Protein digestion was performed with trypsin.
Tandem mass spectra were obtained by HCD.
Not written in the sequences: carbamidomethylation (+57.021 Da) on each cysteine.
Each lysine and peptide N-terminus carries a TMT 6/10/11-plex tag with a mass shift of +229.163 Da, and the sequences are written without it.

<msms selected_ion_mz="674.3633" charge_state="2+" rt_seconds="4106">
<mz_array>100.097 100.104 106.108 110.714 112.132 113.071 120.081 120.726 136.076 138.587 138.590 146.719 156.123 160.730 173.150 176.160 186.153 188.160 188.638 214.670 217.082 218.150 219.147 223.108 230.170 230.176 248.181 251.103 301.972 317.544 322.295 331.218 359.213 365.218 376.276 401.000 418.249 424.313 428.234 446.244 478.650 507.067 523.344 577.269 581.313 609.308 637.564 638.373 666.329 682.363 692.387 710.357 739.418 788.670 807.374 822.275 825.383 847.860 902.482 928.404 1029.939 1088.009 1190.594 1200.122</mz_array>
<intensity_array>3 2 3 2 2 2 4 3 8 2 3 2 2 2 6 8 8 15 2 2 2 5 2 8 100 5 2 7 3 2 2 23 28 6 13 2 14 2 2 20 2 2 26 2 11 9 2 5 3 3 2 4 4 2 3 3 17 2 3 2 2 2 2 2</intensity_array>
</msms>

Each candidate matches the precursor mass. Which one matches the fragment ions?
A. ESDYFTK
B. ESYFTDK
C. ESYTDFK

C, i.e. ESYTDFK. Count of matched b and y ions: 4 for A, 6 for B and 10 for C.

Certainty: confident
Peak annotations: 376.276 -> y1, 523.344 -> y2, 638.373 -> y3, 739.418 -> y4, 902.482 -> y5, 359.213 -> b1, 446.244 -> b2, 609.308 -> b3, 710.357 -> b4, 825.383 -> b5, 428.234 -> b2-H2O, 807.374 -> b5-H2O, 331.218 -> a1, 418.249 -> a2, 581.313 -> a3, 682.363 -> a4, 217.082 -> internal TD, 223.108 -> internal SY-CO, 251.103 -> internal SY, 120.081 -> Imm-F, 136.076 -> Imm-Y, 230.170 -> intact tag